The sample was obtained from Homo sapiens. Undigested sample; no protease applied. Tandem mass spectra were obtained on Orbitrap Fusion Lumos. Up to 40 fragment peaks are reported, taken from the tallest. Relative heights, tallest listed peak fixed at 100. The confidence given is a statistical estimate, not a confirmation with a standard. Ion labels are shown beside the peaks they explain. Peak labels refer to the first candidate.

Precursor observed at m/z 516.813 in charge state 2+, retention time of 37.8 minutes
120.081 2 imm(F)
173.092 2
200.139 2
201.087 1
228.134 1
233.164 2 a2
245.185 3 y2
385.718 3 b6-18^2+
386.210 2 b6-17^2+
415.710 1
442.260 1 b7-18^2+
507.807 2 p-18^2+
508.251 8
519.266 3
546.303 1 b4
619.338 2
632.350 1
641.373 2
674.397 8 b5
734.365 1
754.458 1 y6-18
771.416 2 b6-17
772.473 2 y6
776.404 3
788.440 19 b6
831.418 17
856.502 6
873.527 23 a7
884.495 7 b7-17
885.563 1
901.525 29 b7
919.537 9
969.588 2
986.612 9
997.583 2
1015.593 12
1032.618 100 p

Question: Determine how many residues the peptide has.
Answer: Length: 8 residues.

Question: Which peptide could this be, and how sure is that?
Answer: {"FLREKNLL": "99%"}